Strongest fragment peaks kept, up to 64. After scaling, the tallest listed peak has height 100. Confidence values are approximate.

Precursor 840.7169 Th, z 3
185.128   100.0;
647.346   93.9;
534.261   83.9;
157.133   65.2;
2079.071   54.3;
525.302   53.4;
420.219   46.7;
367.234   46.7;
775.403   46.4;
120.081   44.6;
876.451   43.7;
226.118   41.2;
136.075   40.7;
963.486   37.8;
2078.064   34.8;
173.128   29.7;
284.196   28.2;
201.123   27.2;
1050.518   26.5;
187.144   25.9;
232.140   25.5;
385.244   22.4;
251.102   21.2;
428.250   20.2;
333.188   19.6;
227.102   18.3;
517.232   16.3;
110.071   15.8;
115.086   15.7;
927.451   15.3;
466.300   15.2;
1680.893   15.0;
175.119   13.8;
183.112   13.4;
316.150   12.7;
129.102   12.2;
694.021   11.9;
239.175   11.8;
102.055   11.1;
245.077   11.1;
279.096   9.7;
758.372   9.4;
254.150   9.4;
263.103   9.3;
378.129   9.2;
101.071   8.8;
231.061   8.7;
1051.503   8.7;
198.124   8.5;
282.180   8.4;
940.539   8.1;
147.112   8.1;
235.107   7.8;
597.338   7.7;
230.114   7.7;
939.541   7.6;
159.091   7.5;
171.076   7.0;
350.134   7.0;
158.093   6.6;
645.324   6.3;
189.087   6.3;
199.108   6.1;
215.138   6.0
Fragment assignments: 101.071 immonium Q; 102.055 immonium E; 120.081 immonium F; 136.075 immonium Y; 157.133 a2; 158.093 y1-NH3; 171.076 internal-ST-H2O; 173.128 internal-VT-CO; 175.119 y1; 183.112 internal-VT-H2O; 185.128 b2; 189.087 internal-ST; 201.123 internal-VT; 230.114 internal-TQ; 231.061 internal-DD; 232.140 y2; 235.107 internal-DF-CO; 245.077 internal-DE; 251.102 internal-YS; 263.103 internal-DF; 279.096 internal-DY; 284.196 b3; 316.150 internal-TVD; 333.188 y3; 350.134 internal-SDF; 367.234 b4-H2O; 378.129 internal-DFD; 385.244 b4; 420.219 y4; 466.300 b5-H2O; 517.232 y5-NH3; 534.261 y5; 647.346 y6; 758.372 y7-NH3; 775.403 y7; 876.451 y8; 963.486 y9; 1050.518 y10
Likeliest peptide: ALVTVDYSDFDDESSTQLNSTGR
Confidence: 0.99
Modified residues: none
Chemical formula: C105H162N28O44
Monoisotopic mass: 2519.1300 Da
Mass error: -0.4 ppm
Intensity explained: 70%
Backbone bonds with an ion: 13 of 22
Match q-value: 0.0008
Observed mass: 2519.129 Da
Order not shown by the fragments: A1-L2, V5-E13

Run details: Proteins were digested with trypsin. The instrument was Q Exactive. The software merged each recognised isotope cluster into one peak at charge 1.